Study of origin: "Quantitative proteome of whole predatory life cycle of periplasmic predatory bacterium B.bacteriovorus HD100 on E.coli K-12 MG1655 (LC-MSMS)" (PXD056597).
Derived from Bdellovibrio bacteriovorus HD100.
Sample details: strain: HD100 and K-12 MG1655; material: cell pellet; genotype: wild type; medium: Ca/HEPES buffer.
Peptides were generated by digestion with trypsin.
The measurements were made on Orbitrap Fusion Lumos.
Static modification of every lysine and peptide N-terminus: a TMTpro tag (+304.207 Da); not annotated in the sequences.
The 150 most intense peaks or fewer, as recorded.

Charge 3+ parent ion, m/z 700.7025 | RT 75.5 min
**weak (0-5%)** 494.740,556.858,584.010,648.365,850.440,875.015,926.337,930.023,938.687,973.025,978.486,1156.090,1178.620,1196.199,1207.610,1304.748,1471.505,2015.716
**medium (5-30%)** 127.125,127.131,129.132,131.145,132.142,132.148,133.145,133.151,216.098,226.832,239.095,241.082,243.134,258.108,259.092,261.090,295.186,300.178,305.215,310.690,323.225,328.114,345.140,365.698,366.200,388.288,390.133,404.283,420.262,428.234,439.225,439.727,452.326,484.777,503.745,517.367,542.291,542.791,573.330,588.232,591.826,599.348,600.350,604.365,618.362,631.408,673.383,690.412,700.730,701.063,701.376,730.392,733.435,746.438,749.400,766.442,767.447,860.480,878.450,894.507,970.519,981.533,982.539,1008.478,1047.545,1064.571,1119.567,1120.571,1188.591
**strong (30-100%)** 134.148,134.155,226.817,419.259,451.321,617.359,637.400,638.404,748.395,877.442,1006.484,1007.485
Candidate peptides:
1. NPTMEELSQEWK 0.99
PTMs: only the fixed ones | Elemental formula: C80[13C]14H148N18[15N]4O29S | Monoisotopic mass: 2099.0854 Da | Precursor mass error: +0.1 ppm | Intensity explained: 68%
Annotated peaks: 637.40 y2+, 451.32 y1+, 419.26 b1+, 1006.48 b6+, 617.36 b3+, 748.40 b4+, 1007.49 b6+ iso1, 134.15 reporter, 877.44 b5+, 638.40 y2+ iso1, 134.16 reporter, 133.15 reporter, 766.44 y3+, 133.15 reporter, 132.14 reporter, 132.15 reporter, 129.13 reporter, 599.35 b3-H2O+, 127.13 reporter, 131.15 reporter, 127.13 reporter, 618.36 b3+ iso1, 749.40 b4+ iso1, 452.33 y1+ iso1, 261.09 internal-ME, 878.45 b5+ iso1, 216.10 internal-SQ, 259.09 internal-EE, 1119.57 b7+, 305.22 intact tag, 767.45 y3+ iso1, 981.53 y5+, 982.54 y5+ iso1, 420.26 b1+ iso1, 390.13 internal-MEE, 241.08 internal-EE-H2O, 258.11 internal-QE, 345.14 internal-SQE, 310.69 y2-NH3++, 730.39 b4-H2O+, 1188.59 b8-H2O+, 1120.57 b7+ iso1, 243.13 internal-EL, 588.23 internal-PTMEE, 600.35 b3-H2O+ iso1, 894.51 y4+, 978.49 a6+